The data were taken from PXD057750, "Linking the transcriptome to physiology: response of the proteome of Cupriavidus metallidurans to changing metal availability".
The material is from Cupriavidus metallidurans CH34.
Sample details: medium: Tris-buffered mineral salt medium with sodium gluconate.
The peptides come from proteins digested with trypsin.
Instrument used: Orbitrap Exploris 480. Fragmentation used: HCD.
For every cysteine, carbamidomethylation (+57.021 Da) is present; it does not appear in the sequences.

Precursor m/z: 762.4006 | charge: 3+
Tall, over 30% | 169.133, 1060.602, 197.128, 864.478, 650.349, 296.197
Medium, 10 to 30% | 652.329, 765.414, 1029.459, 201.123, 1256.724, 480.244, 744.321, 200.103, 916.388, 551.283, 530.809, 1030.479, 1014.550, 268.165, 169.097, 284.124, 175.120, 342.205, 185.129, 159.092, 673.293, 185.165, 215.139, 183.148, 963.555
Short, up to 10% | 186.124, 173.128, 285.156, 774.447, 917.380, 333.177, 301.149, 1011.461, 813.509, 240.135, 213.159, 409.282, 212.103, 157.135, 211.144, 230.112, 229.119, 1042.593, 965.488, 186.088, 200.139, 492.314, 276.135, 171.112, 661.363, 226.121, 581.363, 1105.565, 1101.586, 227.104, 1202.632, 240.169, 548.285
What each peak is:
333.177,y3 +ADK
480.244,y4 +F
551.283,y5 +A
652.329,y6 +T
765.414,y7 +I
864.478,y8 +V
963.555,y9 +V
1060.602,y10 +P
530.809,y10++
1256.724,y12 +PV
200.103,b2 +AQ
301.149,b3 +T
916.388,b9
1029.459,b10 +L
1042.593,y10-H2O
284.124,b3-NH3
1011.461,b10-H2O
268.165,int. PGL
296.197,int. VPV
409.282,int. PVVI
492.314,int. PVPVV
581.363,int. PVVITA
ID: AQTQGM(ox)EPGLPVPVVITAFADK - medium, 75%; or AQTQGMEP(ox)GLPVPVVITAFADK - very low, 25%
The peaks do not settle the modification site.
Taxon: Cupriavidus metallidurans | Measured neutral mass: 2284.180 Da